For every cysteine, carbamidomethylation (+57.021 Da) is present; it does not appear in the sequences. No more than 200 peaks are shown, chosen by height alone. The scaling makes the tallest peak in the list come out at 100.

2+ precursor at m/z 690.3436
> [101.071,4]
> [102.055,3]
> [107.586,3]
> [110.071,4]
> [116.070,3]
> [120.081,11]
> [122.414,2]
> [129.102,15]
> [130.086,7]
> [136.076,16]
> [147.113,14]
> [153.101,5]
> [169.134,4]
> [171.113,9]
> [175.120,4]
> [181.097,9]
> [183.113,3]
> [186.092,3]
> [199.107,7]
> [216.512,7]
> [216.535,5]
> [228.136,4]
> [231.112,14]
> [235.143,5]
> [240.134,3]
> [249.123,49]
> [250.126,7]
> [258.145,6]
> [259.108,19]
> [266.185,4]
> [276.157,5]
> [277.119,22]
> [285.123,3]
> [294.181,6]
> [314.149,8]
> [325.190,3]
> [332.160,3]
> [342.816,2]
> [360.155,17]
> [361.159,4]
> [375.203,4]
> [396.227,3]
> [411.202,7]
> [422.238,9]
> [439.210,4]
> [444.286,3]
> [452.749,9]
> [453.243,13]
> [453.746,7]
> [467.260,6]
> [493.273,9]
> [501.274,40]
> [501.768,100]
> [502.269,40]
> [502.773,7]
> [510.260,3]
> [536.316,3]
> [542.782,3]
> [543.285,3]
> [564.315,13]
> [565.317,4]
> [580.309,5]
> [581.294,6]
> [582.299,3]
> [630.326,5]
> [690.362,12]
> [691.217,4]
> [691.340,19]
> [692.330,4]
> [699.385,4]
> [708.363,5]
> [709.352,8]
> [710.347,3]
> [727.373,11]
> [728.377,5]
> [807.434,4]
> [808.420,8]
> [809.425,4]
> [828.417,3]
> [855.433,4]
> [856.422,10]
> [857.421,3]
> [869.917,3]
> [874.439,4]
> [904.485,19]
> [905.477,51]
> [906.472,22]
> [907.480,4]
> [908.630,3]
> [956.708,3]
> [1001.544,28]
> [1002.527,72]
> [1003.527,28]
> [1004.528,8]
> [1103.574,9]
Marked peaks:
101.071,Q immonium
102.055,a1
120.081,F immonium
129.102,y1-18
130.086,y1-17
136.076,Y immonium
147.113,y1
171.113,internal TP-28
181.097,internal TP-18
199.107,internal TP
228.136,internal VQ
249.123,a2
250.126,a2 M+1
258.145,y2-18
259.108,b2-18
276.157,y2
277.119,b2
294.181,internal PPV
325.190,internal PVQ
360.155,b3-18
361.159,b3-18 M+1
396.227,internal PVQA
422.238,internal PPVQ
453.243,y8^2
453.746,y8^2 M+1
467.260,internal PVQAA
501.768,y9^2
502.269,y9^2 M+1
502.773,y9^2 M+2
510.260,y4
543.285,y10-18^2
564.315,internal PPVQAA
565.317,internal PPVQAA M+1
581.294,y5
582.299,y5 M+1
630.326,internal PVQAAY
692.330,y6-17
709.352,y6
808.420,y7
809.425,y7 M+1
905.477,y8
906.472,y8 M+1
907.480,y8 M+2
1002.527,y9
1003.527,y9 M+1
1004.528,y9 M+2
1103.574,y10
Best match: EFTPPVQAAYQ(+0.98)K [secure]
Theoretical neutral mass: 1378.6769 Da
Mass error: -3.1 ppm
Bond coverage: 9 of 11
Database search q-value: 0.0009
From protein: Hemoglobin subunit beta (HBB, P68871)
Residues: 122-133
Taxon: Homo sapiens
Measured neutral mass: 1378.673 Da
Residues whose order the peaks leave open: E1-F2, A9-Y10

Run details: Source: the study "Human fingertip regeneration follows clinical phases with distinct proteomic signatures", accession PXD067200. The sample under study is from Homo sapiens. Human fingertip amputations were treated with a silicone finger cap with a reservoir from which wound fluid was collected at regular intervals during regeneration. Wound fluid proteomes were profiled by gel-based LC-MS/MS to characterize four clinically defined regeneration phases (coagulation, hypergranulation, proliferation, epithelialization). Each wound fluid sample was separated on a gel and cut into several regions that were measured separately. Experimental condition: material: wound fluid; clinical group: fingertip amputation wound; treatment: silicone finger cap. Cleavage enzyme: trypsin. Acquired on Q Exactive HF.